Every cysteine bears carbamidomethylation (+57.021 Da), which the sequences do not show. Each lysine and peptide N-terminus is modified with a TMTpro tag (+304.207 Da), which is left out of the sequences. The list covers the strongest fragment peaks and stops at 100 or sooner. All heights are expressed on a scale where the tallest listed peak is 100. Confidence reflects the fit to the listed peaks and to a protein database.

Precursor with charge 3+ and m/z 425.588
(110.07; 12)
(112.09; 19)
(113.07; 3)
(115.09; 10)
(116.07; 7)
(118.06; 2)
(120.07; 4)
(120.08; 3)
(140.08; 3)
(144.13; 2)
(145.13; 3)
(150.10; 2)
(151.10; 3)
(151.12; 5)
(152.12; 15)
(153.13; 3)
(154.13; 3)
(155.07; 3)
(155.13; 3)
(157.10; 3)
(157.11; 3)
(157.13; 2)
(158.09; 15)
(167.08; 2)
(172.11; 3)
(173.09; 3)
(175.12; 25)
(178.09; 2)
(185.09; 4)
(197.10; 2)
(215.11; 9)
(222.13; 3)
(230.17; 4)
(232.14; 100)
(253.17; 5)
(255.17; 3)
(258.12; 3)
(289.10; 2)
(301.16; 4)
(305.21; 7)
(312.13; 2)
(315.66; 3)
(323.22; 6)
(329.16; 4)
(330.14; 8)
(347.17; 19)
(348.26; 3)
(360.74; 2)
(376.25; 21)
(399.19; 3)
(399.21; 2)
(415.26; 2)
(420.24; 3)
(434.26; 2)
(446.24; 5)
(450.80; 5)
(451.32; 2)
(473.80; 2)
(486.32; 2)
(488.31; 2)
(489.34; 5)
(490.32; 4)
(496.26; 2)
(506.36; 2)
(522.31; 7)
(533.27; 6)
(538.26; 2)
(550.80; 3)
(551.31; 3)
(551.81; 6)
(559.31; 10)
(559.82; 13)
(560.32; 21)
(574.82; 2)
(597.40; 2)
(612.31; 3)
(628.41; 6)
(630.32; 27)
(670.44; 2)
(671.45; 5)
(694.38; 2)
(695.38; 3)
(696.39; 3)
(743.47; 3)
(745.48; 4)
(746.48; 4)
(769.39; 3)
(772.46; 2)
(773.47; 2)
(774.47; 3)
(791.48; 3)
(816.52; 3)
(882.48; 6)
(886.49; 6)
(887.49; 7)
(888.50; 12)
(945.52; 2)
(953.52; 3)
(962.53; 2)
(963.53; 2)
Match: ALRPSVN(+0.98)GR
Probability: 99%
Modified residues: deamidation on N7
Bond coverage: 8 of 8
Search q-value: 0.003
Precursor neutral mass: 1273.742 Da
Identified fragments: 112.09 [immonium R-NH3], 157.10 [internal-PS-CO], 157.11 [y1-H2O+], 158.09 [y1-NH3+], 167.08 [internal-PS-H2O], 175.12 [y1+], 185.09 [internal-PS], 215.11 [y2-NH3+], 232.14 [y2+], 305.21 [whole tag], 315.66 [y6++], 323.22 [b3++], 329.16 [y3-H2O+], 330.14 [y3-NH3+], 347.17 [y3+], 348.26 [a1+], 376.25 [b1+], 399.19 [internal-PSVN(+0.98)], 415.26 [b5++], 446.24 [y4+], 489.34 [b2+], 522.31 [b7++], 533.27 [y5+], 612.31 [y6-H2O+], 628.41 [b3-NH3+], 630.32 [y6+], 769.39 [y7-NH3+], 882.48 [y8-NH3+]

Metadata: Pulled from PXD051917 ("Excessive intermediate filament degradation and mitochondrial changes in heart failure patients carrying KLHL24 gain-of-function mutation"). This sample is of Homo sapiens origin. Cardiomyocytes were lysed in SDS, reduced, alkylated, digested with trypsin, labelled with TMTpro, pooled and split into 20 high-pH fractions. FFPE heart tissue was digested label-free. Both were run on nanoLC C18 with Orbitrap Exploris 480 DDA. Protein cleavage by trypsin. Data were collected with HCD fragmentation on Orbitrap Exploris 480.